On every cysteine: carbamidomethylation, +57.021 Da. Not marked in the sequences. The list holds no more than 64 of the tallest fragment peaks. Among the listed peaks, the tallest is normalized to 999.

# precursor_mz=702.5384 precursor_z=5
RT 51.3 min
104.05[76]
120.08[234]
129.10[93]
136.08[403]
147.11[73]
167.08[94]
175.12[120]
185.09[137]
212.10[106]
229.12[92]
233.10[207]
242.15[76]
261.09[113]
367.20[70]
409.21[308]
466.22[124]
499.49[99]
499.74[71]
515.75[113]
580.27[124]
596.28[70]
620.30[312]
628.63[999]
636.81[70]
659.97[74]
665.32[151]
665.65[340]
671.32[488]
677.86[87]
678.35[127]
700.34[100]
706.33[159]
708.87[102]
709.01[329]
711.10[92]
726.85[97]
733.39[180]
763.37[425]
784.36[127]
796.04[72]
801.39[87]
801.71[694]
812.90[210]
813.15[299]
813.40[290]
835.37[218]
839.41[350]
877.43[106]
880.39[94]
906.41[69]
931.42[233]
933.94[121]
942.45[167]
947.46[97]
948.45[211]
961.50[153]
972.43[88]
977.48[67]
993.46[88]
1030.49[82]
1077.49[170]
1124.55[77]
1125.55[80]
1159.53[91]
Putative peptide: EMPPVDPNILDYIQPSTQDREHSGMNVNRR
Certainty: very likely, 90%
Molecular formula: C147H234N46O50S2
Precursor error: -1.9 ppm
Taxon: Homo sapiens
Fragment matches: imm M (104.05), imm Y (136.08), internal PS-H2O (167.08), y1 (175.12), internal PS (185.09), internal PN (212.10), internal LD (229.12), a2 (233.10), internal IQ (242.15), b2 (261.09), internal PPVD (409.21), y15^3 (596.28), internal PPVDPN (620.30), y16^3 (628.63), y17^3 (671.32), y18^3 (709.01), y12-H2O^2 (726.85), y19^3 (763.37), y20^3 (801.71), y21^3 (839.41), b8 (880.39), y16-NH3^2 (933.94), y16^2 (942.45), b9 (993.46)

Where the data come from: Origin (species): Homo sapiens. Protein digestion was performed with trypsin. Spectra were acquired by HCD fragmentation.